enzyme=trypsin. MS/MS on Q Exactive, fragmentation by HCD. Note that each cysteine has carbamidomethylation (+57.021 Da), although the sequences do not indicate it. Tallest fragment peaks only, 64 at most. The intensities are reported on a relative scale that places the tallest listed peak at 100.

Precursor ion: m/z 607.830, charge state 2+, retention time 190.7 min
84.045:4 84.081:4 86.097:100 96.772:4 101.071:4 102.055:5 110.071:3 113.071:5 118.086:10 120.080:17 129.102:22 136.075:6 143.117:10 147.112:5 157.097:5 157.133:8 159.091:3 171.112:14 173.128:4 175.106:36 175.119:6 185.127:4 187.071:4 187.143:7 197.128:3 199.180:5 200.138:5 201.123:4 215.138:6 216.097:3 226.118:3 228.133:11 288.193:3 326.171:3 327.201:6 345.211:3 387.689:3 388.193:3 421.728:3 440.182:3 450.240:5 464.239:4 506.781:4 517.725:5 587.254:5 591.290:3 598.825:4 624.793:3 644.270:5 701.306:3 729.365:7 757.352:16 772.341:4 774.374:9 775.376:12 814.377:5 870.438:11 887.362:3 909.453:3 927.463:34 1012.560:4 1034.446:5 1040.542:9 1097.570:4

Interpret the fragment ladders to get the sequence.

The neutral mass is 1213.645 Da for the 2+ precursor at m/z 607.830.

Start at 19.018 (water plus a proton) and follow the y series from the C-terminus:
y1 118.086: +99.068 = V
y2 175.106: +57.020 = G
y3 288.193: +113.087 = L/I
y4 345.211: +57.018 = G
What is left from the last y ion to MH+: 869.44 = unidentified residues

b ladder from the N-terminus, baseline proton = 1.007:
b2 216.097: +215.090 = a gap that may be N + T, or Q + S (this step gives no order)
b4 440.182: +224.085 = a gap that may be H + S (this step gives no order)
b5 587.254: +147.072 = F
b6 644.270: +57.016 = G
b7 757.352: +113.082 = L/I
b8 870.438: +113.086 = L/I
b9 927.463: +57.025 = G
b10 1040.542: +113.079 = L/I
b11 1097.570: +57.028 = G
Delta mass, final b ion to full peptide (MH+ minus water): 99.07 = V

Partial sequence: [215.090 Da][224.085 Da]FGLLGLGV. Mass does not tell L from I, so L stands for either.

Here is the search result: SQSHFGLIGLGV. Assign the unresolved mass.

Gap 215.090 -> SQ (215.091)
Gap 224.085 -> SH (224.091)
Calculated mass 1213.646 Da; observed 1213.645 Da.

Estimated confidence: 99%
Peak assignments:
84.045,imm(Q-NH3)
86.097,imm(L/I)
101.071,imm(Q)
110.071,imm(H)
118.086,y1
120.080,imm(F)
143.117,internal-GL-CO
157.097,y2-H2O
171.112,internal-GL
175.106,y2
216.097,b2
228.133,internal-GLG
288.193,y3
327.201,y4-H2O
345.211,y4
440.182,b4
464.239,b9^2+
587.254,b5
598.825,prec-H2O^2+
644.270,b6
729.365,a7
757.352,b7
870.438,b8
909.453,b9-H2O
927.463,b9
1040.542,b10
1097.570,b11